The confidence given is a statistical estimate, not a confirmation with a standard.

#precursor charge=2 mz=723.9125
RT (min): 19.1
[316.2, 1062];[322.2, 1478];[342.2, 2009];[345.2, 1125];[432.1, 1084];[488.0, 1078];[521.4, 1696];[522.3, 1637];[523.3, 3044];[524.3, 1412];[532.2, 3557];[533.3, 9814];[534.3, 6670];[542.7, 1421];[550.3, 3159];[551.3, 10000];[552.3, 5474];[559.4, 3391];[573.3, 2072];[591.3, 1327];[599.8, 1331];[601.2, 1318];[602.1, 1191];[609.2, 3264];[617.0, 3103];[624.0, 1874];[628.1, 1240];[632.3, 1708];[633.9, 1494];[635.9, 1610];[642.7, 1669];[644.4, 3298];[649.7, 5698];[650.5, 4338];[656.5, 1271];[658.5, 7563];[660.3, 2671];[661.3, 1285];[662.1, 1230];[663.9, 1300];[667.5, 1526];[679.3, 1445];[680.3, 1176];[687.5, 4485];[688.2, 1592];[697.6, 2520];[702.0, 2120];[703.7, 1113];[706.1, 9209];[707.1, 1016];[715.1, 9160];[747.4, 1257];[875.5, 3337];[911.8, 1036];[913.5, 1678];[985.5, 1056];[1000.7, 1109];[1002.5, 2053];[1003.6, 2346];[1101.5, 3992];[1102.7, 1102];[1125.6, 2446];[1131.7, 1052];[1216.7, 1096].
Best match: TITKDTSKNQVVL
Reliability: 0.99
Molecular formula: C62H111N17O22; Calculated monoisotopic mass: 1445.8090 Da; Precursor mass error: +1.0 ppm; Share of listed intensity explained: 22%; Cleavages seen: 9 of 12; Protein: Immunoglobulin heavy variable 2-5 (IGHV2-5, P01817); Position in protein: 89-101; Protein's organism: Homo sapiens; Order not shown by the fragments: T1-I2, N9-V11
Peak identities: y9 1003.6; y10 1131.7; y11++ 617.0; b3 316.2; b5 559.4; b6 660.3; b7 747.4; b8 875.5; b11 1216.7; b12++ 658.5; p-H2O++ 715.1; b6 13C 661.3

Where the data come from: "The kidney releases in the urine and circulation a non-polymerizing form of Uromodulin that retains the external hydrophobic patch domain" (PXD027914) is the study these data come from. The sample material stems from Homo sapiens. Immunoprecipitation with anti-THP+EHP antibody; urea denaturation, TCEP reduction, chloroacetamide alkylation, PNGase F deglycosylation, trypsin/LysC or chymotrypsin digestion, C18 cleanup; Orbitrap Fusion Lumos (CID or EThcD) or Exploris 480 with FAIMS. Recorded for this sample: method: Orbitrap Fusion Lumos, chymotrypsin digest, CID. Enzyme: chymotrypsin. Fragmentation used: CID. Expect fragment mass errors of up to 0.5 m/z.